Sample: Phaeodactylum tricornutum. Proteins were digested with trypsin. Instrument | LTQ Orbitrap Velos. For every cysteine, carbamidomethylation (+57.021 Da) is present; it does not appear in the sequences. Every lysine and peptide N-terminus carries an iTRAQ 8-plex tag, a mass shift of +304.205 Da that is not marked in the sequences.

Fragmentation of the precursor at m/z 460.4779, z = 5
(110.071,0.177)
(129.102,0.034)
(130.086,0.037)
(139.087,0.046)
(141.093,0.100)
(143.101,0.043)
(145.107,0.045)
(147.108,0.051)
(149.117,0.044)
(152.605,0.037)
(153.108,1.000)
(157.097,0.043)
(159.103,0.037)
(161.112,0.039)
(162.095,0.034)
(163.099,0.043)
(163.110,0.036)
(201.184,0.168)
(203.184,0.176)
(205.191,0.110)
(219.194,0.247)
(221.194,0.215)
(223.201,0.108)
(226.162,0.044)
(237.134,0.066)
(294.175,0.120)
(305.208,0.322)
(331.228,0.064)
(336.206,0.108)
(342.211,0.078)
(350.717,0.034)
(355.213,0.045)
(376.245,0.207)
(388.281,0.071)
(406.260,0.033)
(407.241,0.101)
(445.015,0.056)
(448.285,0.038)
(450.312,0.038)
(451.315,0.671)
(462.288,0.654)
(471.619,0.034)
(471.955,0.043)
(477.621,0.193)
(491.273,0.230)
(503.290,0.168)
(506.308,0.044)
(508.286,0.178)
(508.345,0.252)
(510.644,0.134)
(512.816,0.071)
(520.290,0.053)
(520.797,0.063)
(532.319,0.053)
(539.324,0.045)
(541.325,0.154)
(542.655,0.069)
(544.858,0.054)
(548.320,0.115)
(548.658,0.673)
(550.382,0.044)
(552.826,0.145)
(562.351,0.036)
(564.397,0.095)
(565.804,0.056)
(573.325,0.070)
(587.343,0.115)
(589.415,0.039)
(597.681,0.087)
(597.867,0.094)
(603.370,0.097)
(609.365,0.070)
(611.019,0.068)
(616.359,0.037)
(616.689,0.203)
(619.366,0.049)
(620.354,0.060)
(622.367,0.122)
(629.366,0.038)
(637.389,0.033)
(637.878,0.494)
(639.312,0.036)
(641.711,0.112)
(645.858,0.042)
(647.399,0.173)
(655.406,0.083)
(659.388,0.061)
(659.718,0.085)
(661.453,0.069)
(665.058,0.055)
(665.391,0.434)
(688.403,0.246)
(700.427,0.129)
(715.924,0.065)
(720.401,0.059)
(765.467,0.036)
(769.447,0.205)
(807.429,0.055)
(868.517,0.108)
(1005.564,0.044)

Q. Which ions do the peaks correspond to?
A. 451.32: y1 +K | 226.16: y1(2+) | 655.41: y3 +FG | 769.45: y4 +N | 868.52: y5 +V | 1005.56: y6 +H | 503.29: y6(2+) | 552.83: y7(2+) +V | 609.37: y8(2+) +I | 637.88: y9(2+) +G | 688.40: y10(2+) +T | 603.37: y11(3+) +K | 641.71: y12(3+) +D | 376.25: b1 +A | 491.27: b2 +D | 462.29: b3(2+) +K | 512.82: b4(2+) +T | 541.33: b5(2+) +G | 597.87: b6(2+) +I | 647.40: b7(2+) +V | 715.92: b8(2+) +H | 477.62: b8(3+) | 765.47: b9(2+) +V | 510.64: b9(3+) | 548.66: b10(3+) +N | 597.68: b11(3+) +F | 616.69: b12(3+) +G | 629.37: y9-NH3(2+) | 532.32: b5-H2O(2+) | 237.13: int VH | 407.24: int GIVH | 110.07: imm H

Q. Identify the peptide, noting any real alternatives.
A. {"ADKTGIVHVNFGK": "firm"}

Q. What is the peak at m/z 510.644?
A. Peak m/z 510.644 -> b9(3+): the first 9 residues (ADKTGIVHV), charge 3+.

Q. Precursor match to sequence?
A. The calculated m/z comes out at 460.4798, for an error of -4.0 ppm.

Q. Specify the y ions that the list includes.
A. y1, y3, y4, y5, y6, y7, y8, y9, y10, y11 and y12.